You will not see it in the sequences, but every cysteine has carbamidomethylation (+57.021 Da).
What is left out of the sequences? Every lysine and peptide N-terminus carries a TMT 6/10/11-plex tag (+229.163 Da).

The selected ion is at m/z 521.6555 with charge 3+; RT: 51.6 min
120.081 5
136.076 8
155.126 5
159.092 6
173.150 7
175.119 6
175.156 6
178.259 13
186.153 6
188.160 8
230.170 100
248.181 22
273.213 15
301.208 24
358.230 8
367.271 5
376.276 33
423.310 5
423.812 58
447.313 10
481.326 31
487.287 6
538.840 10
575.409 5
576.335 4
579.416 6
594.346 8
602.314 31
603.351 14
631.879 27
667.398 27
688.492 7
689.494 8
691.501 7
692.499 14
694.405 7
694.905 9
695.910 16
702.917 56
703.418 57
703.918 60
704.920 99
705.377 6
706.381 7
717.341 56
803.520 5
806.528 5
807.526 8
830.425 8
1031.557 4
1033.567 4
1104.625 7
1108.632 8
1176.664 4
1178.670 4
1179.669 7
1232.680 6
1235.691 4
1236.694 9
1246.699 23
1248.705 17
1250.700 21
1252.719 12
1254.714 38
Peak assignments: 376.276 y1, 367.271 y2^2, 423.812 y3^2, 481.326 y4^2, 538.840 y5^2, 631.879 y6^2, 301.208 b1, 487.287 b2, 602.314 b3, 717.341 b4, 830.425 b5, 594.346 b6^2, 273.213 a1, 159.092 W immonium, 230.170 intact tag
What it could be:
#1 AWDDLKK [near certain]
Modified residues: only the fixed ones; Chemical formula: C64[13C]12H122N13[15N]3O18; Calculated mass: 1561.9437 Da; Intensity explained: 37%; Cleavages seen: 6 of 6; Neutral mass: 1561.945 Da; Residues the ladder does not order: none

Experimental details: Sample: Cricetulus griseus. RIPA lysis, DTT/iodoacetamide, SP3 cleanup, on-bead trypsin digestion, TMT10plex labelling, pooling, basic reversed-phase fractionation into 24 fractions; nanoLC C18 90 min gradient, Orbitrap Fusion Lumos, data-dependent top-15 HCD MS2. Conditions of this sample: tmt channels: CHO-K1-IgG cells, CHL-YN-IgG cells, lung tissue (triplicates); fraction: 12. Peptides were generated by digestion with trypsin. Instrument = Orbitrap Fusion Lumos; fragmentation = HCD.